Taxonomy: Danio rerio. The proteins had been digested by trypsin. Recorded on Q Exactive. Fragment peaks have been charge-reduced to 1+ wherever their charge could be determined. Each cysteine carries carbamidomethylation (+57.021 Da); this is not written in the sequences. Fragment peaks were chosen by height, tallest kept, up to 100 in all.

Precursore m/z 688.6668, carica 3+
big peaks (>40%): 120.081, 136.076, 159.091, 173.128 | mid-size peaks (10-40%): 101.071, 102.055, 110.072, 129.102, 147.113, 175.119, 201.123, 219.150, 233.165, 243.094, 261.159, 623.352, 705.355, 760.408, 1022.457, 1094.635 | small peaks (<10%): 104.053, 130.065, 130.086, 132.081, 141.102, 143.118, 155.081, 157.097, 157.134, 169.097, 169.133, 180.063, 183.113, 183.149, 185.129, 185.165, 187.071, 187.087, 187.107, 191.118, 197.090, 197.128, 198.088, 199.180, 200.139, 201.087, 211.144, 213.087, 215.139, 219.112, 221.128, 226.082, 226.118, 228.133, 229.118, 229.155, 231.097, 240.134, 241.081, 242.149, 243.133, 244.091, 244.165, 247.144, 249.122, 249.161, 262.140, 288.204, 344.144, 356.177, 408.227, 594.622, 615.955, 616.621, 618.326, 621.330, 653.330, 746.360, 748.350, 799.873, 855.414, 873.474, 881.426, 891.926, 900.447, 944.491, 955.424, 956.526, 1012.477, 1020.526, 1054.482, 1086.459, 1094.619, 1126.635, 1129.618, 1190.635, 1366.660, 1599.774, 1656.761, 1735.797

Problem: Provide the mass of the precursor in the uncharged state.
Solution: Computed: 2062.979 Da. Method: (m/z − 1.00728) × 3.

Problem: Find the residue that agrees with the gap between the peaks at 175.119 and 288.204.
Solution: The spacing of 113.085 matches leucine or isoleucine (L/I), whose residue mass is 113.084.

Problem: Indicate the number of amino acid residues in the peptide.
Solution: Its length is 17 residues.

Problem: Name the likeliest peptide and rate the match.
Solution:
- SLQDEWDAVM(ox)LHSFTLR | 99%

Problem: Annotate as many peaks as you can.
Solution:
imm(Q) 101.071
imm(E) 102.055
imm(M) 104.053
imm(H) 110.072
imm(F) 120.081
imm(W) 159.091
a2 173.128
y1 175.119
b2-H2O 183.113
b2 201.123
y2 288.204
y11-CH4SO++ 621.330
y5 623.352
y11++ 653.330
y12++ 746.360
y6 760.408
y8-CH4SO 956.526
y8 1020.526
y10-CH4SO 1126.635
y10 1190.635
y14 1735.797

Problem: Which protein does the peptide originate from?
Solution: Pre-mRNA-processing factor 19 (prpf19, Q7ZV92), residues 77 to 93.

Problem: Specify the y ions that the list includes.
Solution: y1, y2, y5, y6, y8, y10, y11, y12 and y14.